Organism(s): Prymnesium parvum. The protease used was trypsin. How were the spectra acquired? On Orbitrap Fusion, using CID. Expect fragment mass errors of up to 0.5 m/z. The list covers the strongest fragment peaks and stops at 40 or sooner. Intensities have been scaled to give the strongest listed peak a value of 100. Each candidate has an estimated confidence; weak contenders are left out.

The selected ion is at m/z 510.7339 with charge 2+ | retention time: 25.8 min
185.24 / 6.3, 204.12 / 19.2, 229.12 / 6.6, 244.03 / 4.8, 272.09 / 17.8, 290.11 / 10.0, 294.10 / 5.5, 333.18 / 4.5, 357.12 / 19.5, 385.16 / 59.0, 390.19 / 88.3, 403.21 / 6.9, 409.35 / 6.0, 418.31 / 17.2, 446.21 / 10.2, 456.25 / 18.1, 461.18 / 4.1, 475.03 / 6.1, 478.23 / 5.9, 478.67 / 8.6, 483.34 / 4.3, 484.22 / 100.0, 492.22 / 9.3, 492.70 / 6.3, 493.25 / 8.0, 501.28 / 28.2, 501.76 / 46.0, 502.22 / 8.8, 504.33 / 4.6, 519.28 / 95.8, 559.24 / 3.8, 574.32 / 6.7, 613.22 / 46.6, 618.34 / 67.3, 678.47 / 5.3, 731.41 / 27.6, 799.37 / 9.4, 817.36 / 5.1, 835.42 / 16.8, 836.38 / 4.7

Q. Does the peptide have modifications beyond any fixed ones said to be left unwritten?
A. Yes, the peptide bears carbamidomethylation on C2.

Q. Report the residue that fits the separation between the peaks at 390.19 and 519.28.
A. The observed gap, 129.09, agrees with the residue mass of glutamate (E), 129.04.

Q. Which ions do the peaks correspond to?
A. y2 at 204.12 | y3 at 333.18 | y4 at 390.19 | y5 at 519.28 | y6 at 618.34 | y7 at 731.41 | y8²⁺ at 446.21 | b2 at 290.11 | b3 at 403.21 | b7 at 817.36 | y5-H2O at 501.28 | b2-H2O at 272.09 | b3-H2O at 385.16 | b4-H2O at 484.22 | b5-H2O at 613.22 | b7-H2O at 799.37 | p-H2O²⁺ at 501.76

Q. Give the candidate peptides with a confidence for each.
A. EC[Carbamidomethyl]IVEGEGK, probability 0.99